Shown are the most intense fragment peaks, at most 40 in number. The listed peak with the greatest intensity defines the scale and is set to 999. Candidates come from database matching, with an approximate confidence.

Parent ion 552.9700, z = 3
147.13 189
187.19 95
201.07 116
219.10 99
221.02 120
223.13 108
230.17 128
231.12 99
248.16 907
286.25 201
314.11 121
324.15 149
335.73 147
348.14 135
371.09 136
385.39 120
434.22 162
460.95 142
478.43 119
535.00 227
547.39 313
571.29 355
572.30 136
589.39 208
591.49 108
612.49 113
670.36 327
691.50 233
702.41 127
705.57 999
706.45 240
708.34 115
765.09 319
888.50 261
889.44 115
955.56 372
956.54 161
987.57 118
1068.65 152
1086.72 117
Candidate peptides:
1. KFAELLGEVVHADTK: firm
Molecular formula: C75H121N19O23
Mass error: -0.1 ppm
Explained intensity: 75%
Bonds covered: 11 of 14
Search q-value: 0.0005
Protein: Rubrerythrin (Ccel_0902, B8I8P1)
Location: 108-122
Observed mass: 1655.888 Da
Cleavage: one end was not made by the enzyme
Order not shown by the fragments: A3-E4, G7-E8, A12-D13
Labelled peaks: y1 (147.13); y2-H2O (230.17); y2 (248.16); y5^2 or b5-H2O^2 (286.25); y6^2 (335.73); y7^2 (385.39); y4 (434.22); y9^2 (478.43); y10^2 or b10-H2O^2 (535.00); y5 (571.29); b5 (589.39); y11^2 (591.49); b11^2 (612.49); y6 (670.36); y13^2 (691.50); b6 (702.41); b13^2 (705.57); y14^2 (765.09); b8 (888.50); b8+i (889.44); y9 (955.56); y9+i (956.54); b9 (987.57); y10 or b10-H2O (1068.65); b10 (1086.72)

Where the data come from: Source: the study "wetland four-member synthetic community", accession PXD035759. Sample conditions: organism: Ruminiclostridium cellulolyticum + Desulfovibrio vulgaris + Methanospirillum hungatei + Methanosaeta concilii; strain: H10 + Hildenborough + JF-1 + GP6; material: cells (quad-culture cell pellet); medium: modified VM medium with 10 g/L cellulose. The peptides result from digestion with trypsin. Note that the data were acquired on LTQ Orbitrap Elite with HCD fragmentation. Low-resolution MS/MS; allow 0.5 m/z on fragment masses.